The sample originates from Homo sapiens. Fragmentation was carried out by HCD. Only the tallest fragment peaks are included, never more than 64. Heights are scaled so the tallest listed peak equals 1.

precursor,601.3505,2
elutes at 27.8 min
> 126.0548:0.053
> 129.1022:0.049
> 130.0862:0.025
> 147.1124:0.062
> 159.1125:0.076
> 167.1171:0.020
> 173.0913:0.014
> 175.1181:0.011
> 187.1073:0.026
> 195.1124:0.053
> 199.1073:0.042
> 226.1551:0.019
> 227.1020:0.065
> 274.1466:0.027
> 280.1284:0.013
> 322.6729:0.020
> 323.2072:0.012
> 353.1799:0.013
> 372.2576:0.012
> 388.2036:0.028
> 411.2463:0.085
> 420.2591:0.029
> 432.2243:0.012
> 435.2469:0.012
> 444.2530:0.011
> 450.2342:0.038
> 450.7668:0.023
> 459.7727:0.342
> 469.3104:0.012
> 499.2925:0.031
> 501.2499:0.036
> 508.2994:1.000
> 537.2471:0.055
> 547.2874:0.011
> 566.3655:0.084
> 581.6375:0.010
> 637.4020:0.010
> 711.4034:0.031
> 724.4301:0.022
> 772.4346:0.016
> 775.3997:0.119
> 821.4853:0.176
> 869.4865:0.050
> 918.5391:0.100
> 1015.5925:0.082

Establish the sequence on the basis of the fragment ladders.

The precursor appears at m/z 601.3505 with charge 2+; its neutral mass is 1200.686 Da.

y ladder, read from the C-terminal end, beginning with water plus a proton (19.018):
y1 147.1124: +128.0946 = K
y3 372.2576: +225.1452 = possibly K + P
y4 469.3104: +97.0528 = P
y5 566.3655: +97.0551 = P
y6 637.4020: +71.0365 = A
y7 724.4301: +87.0281 = S
y8 821.4853: +97.0552 = P
y9 918.5391: +97.0538 = P
y10 1015.5925: +97.0534 = P
From the final y ion to the whole peptide (MH+): 186.10 = possibly S + V

So far the sequence reads [186.10]PPPSAPP[225.1452]K, with masses in place of the unread parts.

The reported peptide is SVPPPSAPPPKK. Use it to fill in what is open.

Gap 186.10 -> SV (186.100)
Gap 225.1452 -> PK (225.148)
Peptide mass: 1200.687 Da (calculated).

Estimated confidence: confident
Peak identities:
129.1022 → y1-H2O+
130.0862 → y1-NH3+
147.1124 → y1+
159.1125 → a2+
167.1171 → PP-CO internal
187.1073 → b2+
195.1124 → PP internal
226.1551 → PK internal
323.2072 → PPK internal
353.1799 → PPSA internal
372.2576 → y3+
411.2463 → y8++
420.2591 → PPPK internal
450.2342 → PPPSA internal
450.7668 → y9-H2O++
459.7727 → y9++
469.3104 → y4+
499.2925 → y10-H2O++
508.2994 → y10++
547.2874 → b6-H2O+
566.3655 → y5+
637.4020 → y6+
724.4301 → y7+
821.4853 → y8+
918.5391 → y9+
1015.5925 → y10+